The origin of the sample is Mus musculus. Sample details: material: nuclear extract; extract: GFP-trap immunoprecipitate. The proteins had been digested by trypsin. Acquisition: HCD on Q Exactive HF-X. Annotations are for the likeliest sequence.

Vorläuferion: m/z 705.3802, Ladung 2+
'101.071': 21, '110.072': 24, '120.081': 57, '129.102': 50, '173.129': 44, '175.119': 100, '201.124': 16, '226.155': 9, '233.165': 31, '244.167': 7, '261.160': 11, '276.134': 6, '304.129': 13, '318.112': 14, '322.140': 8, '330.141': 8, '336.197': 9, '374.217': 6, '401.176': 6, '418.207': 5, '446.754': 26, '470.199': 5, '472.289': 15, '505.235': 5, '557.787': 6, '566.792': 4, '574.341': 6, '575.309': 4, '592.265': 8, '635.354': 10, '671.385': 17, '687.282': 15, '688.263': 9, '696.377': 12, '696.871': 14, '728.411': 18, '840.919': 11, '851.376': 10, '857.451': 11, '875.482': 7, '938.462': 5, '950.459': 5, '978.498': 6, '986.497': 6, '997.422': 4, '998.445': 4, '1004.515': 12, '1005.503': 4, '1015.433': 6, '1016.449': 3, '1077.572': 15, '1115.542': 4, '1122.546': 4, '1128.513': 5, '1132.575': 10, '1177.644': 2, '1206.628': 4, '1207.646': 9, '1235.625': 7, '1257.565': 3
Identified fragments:
y(1) +R	175.119
y(4) +PSL	472.289
y(5) +Y	635.354
y(7)^2 +TR	446.754
y(9)^2 +QE	575.309
b(2) +LF	261.160
b(7)	938.462
b(9) +PS	1122.546
b(10) +L	1235.625
y(7)-NH3	875.482
y(8)-NH3	1004.515
y(9)-NH3	1132.575
y(9)-NH3^2	566.792
a(2)	233.165
a(10)	1207.646
prec-H2O^2	696.377
prec-NH3^2	696.871
internal FQ	276.134
Imm-Q	101.071
Imm-F	120.081
Candidates, best first: {"LFQETRYPSLR": "99%"}
Error: -0.3 ppm | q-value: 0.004 | Species: Mus musculus | Observed mass: 1408.746 Da
Probable co-eluting peptide: SLSTEDHSSALEEGPSLQAR (3+), giving b(2) 201.124, y(3) 374.217, y(6) 671.385, y(7) 728.411, y(8) 857.451, y(9) 986.497, b(10) 1015.433, b(11) 1128.513, b(12) 1257.565